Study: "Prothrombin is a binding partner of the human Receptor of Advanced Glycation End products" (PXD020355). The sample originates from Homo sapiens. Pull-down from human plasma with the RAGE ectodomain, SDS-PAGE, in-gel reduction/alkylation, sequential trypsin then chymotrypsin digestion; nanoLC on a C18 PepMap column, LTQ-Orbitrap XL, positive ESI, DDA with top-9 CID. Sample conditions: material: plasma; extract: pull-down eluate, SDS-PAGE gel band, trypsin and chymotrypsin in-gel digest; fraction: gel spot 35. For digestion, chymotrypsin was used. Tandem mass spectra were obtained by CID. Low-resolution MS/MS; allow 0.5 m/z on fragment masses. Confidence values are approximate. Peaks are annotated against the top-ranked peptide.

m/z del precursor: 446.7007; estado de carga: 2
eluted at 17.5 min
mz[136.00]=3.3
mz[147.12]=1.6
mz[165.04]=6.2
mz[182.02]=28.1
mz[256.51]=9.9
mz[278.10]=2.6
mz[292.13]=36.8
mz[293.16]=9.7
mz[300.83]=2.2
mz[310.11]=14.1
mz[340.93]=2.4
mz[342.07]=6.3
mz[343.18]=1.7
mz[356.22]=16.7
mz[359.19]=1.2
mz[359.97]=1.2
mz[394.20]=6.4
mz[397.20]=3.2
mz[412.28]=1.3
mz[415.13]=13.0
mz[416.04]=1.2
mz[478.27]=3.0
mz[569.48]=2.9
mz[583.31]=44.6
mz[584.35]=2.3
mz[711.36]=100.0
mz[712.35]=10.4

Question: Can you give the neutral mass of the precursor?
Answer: Multiplying (m/z − 1.00728) by 2 gives a neutral mass of 891.387 Da.

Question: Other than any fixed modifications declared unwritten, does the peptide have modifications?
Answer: None.

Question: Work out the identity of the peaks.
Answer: 136.00: immonium Y, 165.04: y1-NH3, 182.02: y1, 256.51: b4++, 292.13: y2-H2O or b5++, 310.11: y2, 356.22: b6++, 397.20: b3-H2O, 415.13: b3, 416.04: b3 13C, 478.27: y4, 583.31: b5, 584.35: b5 13C, 711.36: b6, 712.35: b6 13C

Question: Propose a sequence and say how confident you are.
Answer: {"HYNPAQY": "confident, 99%"}